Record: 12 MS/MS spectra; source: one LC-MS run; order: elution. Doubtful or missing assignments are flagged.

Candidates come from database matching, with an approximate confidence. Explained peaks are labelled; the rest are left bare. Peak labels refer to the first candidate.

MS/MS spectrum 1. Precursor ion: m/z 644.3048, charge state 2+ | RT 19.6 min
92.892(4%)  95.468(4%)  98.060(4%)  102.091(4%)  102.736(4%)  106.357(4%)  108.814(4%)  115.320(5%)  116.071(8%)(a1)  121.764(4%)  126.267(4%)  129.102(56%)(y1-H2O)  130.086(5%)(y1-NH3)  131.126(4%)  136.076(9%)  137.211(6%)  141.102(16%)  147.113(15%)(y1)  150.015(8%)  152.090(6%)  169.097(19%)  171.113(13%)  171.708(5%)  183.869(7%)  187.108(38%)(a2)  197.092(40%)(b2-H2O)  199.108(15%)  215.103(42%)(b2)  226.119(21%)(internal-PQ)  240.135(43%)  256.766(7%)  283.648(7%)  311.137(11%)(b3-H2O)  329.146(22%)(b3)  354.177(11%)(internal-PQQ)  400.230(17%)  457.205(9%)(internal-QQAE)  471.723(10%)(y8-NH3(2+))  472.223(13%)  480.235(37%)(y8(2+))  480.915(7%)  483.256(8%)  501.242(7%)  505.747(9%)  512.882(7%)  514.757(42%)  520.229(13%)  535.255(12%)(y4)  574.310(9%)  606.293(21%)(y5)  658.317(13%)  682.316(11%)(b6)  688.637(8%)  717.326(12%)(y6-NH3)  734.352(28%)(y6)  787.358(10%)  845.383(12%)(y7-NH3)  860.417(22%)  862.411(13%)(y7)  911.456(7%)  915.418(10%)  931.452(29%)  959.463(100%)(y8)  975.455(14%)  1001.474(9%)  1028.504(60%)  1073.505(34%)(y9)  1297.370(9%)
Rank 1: [+42.0106]-TANPQQAEQMK
Estimated confidence: 0.80

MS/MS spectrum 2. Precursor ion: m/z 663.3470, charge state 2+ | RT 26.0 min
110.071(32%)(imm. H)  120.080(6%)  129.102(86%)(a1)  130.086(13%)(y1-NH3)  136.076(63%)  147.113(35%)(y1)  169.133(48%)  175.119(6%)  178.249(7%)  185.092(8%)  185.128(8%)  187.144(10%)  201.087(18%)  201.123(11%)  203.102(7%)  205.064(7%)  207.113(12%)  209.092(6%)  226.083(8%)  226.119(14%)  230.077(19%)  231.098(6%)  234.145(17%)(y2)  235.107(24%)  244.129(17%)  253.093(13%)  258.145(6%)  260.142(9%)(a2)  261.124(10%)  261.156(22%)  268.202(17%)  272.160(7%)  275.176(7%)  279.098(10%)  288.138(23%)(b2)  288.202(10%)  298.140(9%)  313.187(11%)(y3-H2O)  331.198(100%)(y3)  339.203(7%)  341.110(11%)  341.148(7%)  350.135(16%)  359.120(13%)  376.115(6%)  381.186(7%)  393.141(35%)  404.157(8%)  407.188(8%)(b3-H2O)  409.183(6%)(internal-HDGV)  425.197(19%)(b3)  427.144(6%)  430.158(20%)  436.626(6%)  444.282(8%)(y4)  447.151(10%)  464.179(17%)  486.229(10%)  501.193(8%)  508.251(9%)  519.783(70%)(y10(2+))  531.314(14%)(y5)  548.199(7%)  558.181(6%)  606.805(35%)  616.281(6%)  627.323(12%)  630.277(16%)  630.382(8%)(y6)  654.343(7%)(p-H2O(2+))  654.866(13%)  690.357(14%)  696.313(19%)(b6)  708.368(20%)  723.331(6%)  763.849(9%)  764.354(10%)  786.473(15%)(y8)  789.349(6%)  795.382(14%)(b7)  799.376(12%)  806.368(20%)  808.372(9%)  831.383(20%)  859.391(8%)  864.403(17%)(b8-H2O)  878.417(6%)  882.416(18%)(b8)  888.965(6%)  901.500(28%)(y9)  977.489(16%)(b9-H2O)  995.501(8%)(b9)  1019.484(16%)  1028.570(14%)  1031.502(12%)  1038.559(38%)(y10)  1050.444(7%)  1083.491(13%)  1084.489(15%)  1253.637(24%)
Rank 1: [+43.0058]-LMHDGVVSLPSK
Estimated confidence: 0.25

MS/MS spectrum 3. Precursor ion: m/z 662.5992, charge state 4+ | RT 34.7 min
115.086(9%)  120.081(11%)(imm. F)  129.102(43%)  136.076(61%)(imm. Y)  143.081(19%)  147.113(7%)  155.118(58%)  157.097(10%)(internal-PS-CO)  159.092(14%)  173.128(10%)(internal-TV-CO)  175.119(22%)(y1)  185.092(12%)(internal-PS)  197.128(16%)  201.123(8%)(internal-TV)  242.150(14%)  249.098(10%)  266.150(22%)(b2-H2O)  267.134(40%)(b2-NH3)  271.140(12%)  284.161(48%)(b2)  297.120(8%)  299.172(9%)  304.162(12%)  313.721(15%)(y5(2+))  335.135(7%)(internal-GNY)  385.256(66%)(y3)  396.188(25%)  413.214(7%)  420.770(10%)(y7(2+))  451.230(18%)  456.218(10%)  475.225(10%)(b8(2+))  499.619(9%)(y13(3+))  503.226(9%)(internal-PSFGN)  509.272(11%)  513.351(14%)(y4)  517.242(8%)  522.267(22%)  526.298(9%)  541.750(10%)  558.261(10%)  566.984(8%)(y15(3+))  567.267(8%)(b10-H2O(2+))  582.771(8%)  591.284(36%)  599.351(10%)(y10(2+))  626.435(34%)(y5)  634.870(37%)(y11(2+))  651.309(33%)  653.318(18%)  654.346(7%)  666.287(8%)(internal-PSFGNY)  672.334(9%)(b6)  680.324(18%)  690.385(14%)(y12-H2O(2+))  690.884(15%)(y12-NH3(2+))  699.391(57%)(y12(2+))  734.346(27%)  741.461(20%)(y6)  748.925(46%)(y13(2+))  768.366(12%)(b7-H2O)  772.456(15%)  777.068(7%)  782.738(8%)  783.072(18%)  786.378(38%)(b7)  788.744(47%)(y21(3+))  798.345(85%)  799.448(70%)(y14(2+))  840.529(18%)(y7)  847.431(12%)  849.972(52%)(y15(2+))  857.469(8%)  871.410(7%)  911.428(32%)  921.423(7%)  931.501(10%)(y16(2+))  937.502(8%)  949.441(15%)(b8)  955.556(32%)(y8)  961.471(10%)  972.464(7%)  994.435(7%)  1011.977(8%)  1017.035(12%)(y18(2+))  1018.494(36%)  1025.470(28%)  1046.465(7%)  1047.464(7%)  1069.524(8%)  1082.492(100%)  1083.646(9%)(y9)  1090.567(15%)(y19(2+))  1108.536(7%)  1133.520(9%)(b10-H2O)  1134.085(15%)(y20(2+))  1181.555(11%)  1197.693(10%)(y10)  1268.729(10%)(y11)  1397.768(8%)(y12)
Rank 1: [+26.0157]-EKPSFGNYTTVEANKDVDLKPLR
Estimated confidence: 0.55

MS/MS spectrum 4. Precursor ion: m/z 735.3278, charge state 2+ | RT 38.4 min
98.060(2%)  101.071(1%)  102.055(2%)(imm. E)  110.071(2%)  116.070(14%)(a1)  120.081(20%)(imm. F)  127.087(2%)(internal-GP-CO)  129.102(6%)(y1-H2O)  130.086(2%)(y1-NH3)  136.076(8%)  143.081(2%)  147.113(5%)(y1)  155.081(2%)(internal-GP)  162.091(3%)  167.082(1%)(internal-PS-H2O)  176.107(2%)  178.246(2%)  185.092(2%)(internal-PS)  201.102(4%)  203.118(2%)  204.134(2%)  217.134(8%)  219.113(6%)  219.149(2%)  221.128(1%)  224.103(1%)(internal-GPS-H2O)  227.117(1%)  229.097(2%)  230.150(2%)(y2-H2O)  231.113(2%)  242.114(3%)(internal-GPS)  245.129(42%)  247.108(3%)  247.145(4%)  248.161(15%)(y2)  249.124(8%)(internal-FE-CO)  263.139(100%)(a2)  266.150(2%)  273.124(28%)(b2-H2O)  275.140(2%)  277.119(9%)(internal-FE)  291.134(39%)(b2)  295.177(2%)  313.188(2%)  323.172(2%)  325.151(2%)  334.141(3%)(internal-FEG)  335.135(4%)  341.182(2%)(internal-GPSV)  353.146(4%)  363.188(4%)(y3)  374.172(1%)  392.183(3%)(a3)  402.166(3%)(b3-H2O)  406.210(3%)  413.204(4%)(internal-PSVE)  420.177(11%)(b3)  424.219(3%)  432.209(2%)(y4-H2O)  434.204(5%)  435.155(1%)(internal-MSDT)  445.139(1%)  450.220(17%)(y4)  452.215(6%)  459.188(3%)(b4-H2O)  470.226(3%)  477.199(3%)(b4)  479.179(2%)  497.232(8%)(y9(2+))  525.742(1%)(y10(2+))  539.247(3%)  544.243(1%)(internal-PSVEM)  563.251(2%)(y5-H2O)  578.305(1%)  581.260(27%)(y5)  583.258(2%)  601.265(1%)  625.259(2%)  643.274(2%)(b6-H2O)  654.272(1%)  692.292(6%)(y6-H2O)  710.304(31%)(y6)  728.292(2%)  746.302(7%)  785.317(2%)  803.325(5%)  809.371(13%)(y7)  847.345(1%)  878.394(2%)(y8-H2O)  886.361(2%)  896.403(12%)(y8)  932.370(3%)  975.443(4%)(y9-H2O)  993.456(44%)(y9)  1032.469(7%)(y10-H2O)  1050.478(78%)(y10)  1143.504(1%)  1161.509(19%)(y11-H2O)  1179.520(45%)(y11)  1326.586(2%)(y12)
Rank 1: [+42.0106]-TFEGPSVEMSDTK
Estimated confidence: 0.75

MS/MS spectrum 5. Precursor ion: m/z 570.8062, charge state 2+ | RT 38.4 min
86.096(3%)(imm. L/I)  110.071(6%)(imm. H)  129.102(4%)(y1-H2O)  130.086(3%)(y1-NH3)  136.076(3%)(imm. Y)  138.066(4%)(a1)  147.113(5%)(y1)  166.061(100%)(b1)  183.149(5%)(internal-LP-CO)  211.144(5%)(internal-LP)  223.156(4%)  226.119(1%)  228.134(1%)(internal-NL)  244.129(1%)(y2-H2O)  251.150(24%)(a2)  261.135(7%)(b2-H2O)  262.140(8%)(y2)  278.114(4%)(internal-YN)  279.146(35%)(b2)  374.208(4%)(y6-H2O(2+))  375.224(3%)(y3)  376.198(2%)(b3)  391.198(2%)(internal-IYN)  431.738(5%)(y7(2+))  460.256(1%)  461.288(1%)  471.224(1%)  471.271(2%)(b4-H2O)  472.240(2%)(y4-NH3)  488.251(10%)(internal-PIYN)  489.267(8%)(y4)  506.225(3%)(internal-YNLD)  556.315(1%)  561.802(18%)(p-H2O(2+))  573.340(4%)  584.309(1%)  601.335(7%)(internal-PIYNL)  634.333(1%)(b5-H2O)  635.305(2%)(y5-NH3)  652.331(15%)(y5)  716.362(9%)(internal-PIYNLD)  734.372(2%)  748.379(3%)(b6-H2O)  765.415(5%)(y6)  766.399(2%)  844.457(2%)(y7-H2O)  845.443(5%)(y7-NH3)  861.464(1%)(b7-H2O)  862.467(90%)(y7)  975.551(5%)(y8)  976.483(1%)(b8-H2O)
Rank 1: [+27.9949]-HLPIYNLDK
Estimated confidence: 0.90
Formula: C53H81N13O15
Calculated monoisotopic mass: 1139.5975 Da
Mass error: +0.3 ppm
Matched intensity: 96%
Cleavages seen: 8 of 8
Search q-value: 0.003

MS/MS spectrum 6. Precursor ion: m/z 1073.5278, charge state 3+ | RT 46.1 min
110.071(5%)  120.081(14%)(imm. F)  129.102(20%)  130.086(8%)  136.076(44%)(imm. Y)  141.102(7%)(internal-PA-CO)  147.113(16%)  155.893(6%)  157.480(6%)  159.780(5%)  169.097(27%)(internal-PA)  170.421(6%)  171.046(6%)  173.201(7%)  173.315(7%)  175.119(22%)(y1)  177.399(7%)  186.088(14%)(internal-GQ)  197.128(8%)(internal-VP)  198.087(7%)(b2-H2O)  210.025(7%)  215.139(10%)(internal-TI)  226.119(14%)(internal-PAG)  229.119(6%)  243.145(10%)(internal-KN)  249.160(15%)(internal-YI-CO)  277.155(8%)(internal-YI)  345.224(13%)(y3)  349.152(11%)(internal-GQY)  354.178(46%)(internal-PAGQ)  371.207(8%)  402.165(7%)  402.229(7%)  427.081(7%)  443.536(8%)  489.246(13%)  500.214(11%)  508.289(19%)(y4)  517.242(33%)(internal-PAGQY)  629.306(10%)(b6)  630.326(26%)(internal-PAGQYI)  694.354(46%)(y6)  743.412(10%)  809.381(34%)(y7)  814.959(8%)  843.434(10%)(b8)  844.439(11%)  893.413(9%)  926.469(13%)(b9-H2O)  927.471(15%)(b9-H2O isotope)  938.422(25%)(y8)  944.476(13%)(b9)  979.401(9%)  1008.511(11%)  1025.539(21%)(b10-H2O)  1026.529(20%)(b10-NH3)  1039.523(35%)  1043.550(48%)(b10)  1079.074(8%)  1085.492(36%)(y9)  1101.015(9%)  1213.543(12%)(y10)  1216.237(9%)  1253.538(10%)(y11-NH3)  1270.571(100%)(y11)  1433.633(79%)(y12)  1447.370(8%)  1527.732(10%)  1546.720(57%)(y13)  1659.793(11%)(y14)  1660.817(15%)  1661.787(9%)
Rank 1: [+57.0215]-GTKNGNTITVPAGQYILYGQFEDGEYGIR
Estimated confidence: 0.45
Alternative assignments: GTK[+57.0215]NGNTITVPAGQYILYGQFEDGEYGIR [0.25]
Same sequence; the site is what is uncertain.

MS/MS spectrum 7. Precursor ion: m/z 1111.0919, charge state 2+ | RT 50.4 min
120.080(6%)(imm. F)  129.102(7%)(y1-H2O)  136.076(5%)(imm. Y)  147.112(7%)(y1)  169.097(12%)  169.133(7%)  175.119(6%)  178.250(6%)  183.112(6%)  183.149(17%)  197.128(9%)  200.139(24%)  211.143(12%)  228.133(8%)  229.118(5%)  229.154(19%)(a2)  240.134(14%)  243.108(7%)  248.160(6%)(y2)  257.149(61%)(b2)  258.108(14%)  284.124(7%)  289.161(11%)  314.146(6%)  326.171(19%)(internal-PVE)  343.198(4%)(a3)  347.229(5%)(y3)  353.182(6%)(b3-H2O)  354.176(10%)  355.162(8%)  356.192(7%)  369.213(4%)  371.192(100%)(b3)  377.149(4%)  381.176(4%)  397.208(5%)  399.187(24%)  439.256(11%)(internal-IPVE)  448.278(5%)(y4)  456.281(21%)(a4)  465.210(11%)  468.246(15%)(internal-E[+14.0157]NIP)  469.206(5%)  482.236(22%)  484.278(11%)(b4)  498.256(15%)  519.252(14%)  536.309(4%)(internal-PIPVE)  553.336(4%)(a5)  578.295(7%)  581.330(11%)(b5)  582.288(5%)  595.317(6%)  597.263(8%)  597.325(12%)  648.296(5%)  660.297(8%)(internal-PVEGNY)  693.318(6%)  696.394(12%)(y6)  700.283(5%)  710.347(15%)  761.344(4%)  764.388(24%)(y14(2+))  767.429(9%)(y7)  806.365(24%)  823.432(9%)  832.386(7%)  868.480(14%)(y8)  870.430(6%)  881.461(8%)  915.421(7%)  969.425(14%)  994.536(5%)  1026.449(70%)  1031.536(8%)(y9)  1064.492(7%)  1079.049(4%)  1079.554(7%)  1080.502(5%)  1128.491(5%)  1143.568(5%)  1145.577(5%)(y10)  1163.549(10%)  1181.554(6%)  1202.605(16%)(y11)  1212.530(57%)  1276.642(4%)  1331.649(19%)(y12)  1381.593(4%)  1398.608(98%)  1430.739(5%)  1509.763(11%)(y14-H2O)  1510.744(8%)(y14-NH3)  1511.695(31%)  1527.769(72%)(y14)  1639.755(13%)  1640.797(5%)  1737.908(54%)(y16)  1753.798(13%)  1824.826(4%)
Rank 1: LE[+14.0157]NIPIPVEGNYTATFTVTK
Estimated confidence: 0.90
Formula: C102H161N23O32
Calculated monoisotopic mass: 2220.1678 Da
Mass error: +0.7 ppm
Matched intensity: 42%
Cleavages seen: 16 of 19
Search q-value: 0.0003

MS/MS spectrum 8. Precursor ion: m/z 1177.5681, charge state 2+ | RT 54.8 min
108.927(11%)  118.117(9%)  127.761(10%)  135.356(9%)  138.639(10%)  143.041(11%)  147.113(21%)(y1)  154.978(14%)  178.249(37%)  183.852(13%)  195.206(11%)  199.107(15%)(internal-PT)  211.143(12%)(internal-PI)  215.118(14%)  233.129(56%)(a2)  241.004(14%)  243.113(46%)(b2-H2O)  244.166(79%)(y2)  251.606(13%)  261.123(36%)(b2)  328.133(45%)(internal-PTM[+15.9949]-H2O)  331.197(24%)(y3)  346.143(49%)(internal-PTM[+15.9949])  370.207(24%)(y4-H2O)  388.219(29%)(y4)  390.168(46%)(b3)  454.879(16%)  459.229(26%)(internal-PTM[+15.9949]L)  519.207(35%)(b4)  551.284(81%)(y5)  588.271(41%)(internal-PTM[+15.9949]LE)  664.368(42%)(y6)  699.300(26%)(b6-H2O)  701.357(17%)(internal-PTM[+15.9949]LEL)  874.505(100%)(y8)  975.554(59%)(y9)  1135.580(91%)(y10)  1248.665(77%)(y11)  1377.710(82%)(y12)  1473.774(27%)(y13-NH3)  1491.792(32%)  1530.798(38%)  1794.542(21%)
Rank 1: [+42.0106]-AFEEPTM[+15.9949]LELC[+57.0215]TPIIYGSPK
Estimated confidence: 0.85
Formula: C106H164N22O34S2
Calculated monoisotopic mass: 2353.1222 Da
Mass error: -0.2 ppm
Matched intensity: 81%
Cleavages seen: 14 of 19
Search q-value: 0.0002

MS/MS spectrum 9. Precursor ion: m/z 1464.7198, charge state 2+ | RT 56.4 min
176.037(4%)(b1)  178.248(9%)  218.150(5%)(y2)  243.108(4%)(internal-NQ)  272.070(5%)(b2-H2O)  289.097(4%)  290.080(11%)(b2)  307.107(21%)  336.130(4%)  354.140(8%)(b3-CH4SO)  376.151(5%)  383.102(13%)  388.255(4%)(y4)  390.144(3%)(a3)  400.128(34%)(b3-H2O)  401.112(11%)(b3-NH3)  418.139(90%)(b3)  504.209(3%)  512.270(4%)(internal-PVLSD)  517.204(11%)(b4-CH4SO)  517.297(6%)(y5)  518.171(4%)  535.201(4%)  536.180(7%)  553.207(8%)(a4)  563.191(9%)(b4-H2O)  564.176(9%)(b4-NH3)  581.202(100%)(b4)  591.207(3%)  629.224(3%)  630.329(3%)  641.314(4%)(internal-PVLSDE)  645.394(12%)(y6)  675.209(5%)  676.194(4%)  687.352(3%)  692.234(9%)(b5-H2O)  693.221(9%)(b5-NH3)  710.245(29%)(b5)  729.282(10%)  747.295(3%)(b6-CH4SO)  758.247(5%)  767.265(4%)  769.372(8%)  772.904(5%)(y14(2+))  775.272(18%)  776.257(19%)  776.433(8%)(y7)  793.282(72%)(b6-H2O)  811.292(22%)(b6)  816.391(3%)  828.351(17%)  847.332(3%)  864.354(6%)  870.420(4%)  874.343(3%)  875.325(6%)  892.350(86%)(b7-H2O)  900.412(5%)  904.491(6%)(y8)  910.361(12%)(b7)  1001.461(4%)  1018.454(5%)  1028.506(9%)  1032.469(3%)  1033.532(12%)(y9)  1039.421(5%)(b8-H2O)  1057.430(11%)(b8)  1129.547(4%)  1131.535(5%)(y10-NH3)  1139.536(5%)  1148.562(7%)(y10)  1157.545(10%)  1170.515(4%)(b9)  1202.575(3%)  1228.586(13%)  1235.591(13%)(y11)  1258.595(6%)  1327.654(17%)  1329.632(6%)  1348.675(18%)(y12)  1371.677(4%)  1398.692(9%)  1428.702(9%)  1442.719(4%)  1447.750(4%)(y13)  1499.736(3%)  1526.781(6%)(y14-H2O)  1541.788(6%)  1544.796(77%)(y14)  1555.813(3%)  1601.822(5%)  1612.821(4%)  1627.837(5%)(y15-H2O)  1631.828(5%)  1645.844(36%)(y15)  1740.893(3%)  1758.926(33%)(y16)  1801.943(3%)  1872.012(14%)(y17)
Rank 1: [+27.9949]-M[+15.9949]NQYETVFILTPVLSDEQMKEAVAK
Estimated confidence: 0.90
Formula: C129H206N30O43S2
Calculated monoisotopic mass: 2927.4296 Da
Mass error: -1.6 ppm
Matched intensity: 71%
Cleavages seen: 22 of 24
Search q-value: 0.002

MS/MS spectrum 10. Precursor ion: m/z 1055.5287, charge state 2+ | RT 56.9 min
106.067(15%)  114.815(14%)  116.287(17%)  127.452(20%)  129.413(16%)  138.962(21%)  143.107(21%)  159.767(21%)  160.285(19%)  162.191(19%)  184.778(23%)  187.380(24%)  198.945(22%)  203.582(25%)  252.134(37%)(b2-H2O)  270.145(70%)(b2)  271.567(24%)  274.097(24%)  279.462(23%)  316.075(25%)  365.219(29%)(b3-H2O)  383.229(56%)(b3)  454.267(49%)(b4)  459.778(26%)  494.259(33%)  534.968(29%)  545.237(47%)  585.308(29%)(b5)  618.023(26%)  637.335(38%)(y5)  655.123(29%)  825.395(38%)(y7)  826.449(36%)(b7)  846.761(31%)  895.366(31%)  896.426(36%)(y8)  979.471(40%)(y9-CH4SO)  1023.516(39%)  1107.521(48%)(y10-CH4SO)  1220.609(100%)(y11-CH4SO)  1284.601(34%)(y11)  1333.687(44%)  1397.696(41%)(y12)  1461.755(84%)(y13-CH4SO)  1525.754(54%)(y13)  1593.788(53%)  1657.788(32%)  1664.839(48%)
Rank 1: [+26.0157]-DKLAMQIIQM[+15.9949]AGMYLGER
Estimated confidence: 0.85
Calculated monoisotopic mass: 2109.0421 Da
Mass error: +0.4 ppm
Matched intensity: 49%
Cleavages seen: 9 of 17
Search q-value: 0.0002

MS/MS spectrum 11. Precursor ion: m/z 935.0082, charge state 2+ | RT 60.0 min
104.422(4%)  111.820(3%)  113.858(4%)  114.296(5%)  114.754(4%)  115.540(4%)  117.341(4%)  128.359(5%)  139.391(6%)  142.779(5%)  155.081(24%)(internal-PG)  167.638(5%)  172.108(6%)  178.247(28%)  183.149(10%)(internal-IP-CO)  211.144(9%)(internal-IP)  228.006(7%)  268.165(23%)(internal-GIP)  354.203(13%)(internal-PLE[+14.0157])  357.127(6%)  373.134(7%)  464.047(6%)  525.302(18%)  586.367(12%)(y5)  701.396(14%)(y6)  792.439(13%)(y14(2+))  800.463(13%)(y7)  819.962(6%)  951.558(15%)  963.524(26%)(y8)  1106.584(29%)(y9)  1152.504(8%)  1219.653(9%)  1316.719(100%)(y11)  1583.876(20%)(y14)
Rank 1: DGIPGLPLE[+14.0157]YVDIVAQR
Estimated confidence: 0.90
Formula: C85H137N21O26
Calculated monoisotopic mass: 1868.0044 Da
Mass error: -1.3 ppm
Matched intensity: 65%
Cleavages seen: 7 of 16
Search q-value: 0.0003

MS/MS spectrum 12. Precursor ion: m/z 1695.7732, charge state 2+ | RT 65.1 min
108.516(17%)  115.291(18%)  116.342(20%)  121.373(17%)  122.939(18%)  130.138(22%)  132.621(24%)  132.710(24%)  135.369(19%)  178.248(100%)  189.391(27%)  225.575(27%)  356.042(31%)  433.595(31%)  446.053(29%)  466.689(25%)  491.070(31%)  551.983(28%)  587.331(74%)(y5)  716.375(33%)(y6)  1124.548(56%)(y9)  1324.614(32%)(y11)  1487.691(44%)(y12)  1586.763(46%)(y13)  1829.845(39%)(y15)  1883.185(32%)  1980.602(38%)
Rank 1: TTVFLSDM[+15.9949]NDFAAMNEVYAEFFNEPFPAR picked at isotope +1
Estimated confidence: 0.60
Alternative assignments: TTVFLSDMNDFAAM[+15.9949]NEVYAEFFNEPFPAR picked at isotope +1 [0.25]
Same sequence; the site is what is uncertain.

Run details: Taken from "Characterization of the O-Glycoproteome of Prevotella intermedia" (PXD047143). The material is from Prevotella intermedia ATCC 25611 = DSM 20706. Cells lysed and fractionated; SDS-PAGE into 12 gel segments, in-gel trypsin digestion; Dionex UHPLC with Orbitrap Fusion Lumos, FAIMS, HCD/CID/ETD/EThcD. Recorded for this sample: strain: ATCC 25611. Digestion enzyme: trypsin. For these measurements the instrument was Orbitrap Fusion Lumos.